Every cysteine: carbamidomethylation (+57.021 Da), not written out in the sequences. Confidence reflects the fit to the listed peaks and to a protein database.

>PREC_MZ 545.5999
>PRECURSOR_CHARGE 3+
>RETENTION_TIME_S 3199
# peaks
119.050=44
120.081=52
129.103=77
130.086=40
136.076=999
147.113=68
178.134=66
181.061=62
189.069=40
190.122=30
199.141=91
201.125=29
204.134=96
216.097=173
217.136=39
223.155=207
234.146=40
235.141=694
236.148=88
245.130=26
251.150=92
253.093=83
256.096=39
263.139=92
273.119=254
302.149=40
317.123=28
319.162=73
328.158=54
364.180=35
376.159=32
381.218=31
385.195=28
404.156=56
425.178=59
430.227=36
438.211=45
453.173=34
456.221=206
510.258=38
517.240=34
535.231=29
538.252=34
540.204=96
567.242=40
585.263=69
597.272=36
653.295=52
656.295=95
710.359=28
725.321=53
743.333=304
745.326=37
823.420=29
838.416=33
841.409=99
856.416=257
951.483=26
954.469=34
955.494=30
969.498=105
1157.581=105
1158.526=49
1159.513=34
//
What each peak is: 136.076 is imm(Y), 235.141 is a2, 743.333 is y7, 856.416 is y8, 273.119 is int. SQG, 456.221 is y4, 216.097 is int. SQ, 969.498 is y9, 204.134 is y2, 656.295 is y6, 263.139 is b2, 253.093 is int. HD, 129.103 is y1-18, 319.162 is y3, 585.263 is y5, 147.113 is y1, 425.178 is int. SAEH, 725.321 is y7-18, 438.211 is y4-18, 189.069 is int. GM, 130.086 is y1-17, 453.173 is int. AEHD, 517.240 is b5-18, 201.125 is int. LS, 245.130 is b2-18, 951.483 is y9-18
Matches:
#1 YVSQGMILSAEHDGK: 0.99
PTMs: none
Mass error: +0.5 ppm
Explained intensity: 67%
Backbone bonds with an ion: 10 of 14
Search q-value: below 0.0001
Protein: Methionine--tRNA ligase (metG, P67580)
Residues: 634-648
Organism: Streptococcus pneumoniae
Measured neutral mass: 1633.778 Da

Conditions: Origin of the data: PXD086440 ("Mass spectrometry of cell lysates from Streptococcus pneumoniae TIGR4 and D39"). The study's record names Streptococcus pneumoniae TIGR4 and Streptococcus pneumoniae D39. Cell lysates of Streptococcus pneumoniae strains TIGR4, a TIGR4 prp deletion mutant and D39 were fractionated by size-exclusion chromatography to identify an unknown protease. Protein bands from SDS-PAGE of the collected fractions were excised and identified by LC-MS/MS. Peptides were produced with trypsin as the protease. The peptides were measured on Q Exactive HF.